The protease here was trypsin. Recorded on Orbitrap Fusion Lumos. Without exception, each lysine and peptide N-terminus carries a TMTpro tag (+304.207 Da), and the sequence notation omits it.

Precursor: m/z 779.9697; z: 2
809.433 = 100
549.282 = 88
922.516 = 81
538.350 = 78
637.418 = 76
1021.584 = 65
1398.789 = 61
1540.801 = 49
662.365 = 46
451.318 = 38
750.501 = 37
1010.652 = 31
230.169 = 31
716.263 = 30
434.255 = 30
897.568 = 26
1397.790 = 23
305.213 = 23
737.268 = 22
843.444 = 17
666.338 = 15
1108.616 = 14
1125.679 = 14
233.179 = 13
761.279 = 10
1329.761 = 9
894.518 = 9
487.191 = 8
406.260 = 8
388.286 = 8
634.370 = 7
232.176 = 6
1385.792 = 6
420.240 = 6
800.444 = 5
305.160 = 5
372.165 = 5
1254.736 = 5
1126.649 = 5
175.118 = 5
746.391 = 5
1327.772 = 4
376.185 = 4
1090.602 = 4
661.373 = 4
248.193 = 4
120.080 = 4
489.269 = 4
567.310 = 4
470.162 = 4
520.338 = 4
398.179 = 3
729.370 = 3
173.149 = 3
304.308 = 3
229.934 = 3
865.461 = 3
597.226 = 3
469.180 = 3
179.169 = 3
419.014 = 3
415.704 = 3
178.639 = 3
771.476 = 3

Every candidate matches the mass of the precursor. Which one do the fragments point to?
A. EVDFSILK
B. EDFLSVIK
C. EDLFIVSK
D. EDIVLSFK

C fits best.

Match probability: 99%
Fragment annotation: 809.433 b4, 549.282 b2, 922.516 b5, 538.350 y2, 637.418 y3, 1021.584 b6, 662.365 b3, 451.318 y1, 750.501 y4, 1010.652 y6, 434.255 b1, 897.568 y5, 305.213 tag ion, 1108.616 b7, 1125.679 y7, 894.518 a5, 406.260 a1, 634.370 a3, 376.185 internal DLF, 1090.602 b7-H2O, 120.080 immonium F, 489.269 internal DLFI, 520.338 y2-H2O